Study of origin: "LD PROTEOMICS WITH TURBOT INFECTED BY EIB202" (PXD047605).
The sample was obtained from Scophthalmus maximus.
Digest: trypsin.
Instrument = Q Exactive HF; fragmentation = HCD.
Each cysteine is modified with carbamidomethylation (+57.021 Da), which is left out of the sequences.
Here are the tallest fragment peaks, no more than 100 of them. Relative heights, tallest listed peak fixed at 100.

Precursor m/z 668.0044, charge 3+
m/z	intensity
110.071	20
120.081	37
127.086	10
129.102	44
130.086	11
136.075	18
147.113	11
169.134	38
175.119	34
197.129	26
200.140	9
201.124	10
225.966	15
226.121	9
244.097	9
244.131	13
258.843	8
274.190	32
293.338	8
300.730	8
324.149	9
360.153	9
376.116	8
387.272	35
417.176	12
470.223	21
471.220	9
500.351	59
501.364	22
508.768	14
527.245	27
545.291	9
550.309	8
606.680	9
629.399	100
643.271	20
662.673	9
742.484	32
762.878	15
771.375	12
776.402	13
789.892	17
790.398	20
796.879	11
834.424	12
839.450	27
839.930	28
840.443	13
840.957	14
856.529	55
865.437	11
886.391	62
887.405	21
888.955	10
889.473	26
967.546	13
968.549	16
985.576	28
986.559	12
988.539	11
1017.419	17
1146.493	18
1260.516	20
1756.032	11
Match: KDPEGPFDMENLELLVR
Conf.: very high
Mods: none | Elemental formula: C88H140N22O29S | Precursor mass error: +1.8 ppm | Share of listed intensity explained: 54% | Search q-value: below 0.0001 | Residues whose order the peaks leave open: K1-D2, P3-E4, P6-F7
Annotated peaks: 175.12: y1, 274.19: y2, 387.27: y3, 500.35: y4, 629.40: y5, 742.48: y6, 856.53: y7, 985.58: y8, 244.13: b2, 470.22: b4, 527.25: b5, 771.38: b7, 886.39: b8, 1017.42: b9, 1146.49: b10, 1260.52: b11, 967.55: y8-H2O, 968.55: y8-NH3, 226.12: b2-H2O, 324.15: b3-NH3, 360.15: internal PFD, 376.12: internal DME, 417.18: internal GPFD, 643.27: internal PEGPFD, 120.08: immonium F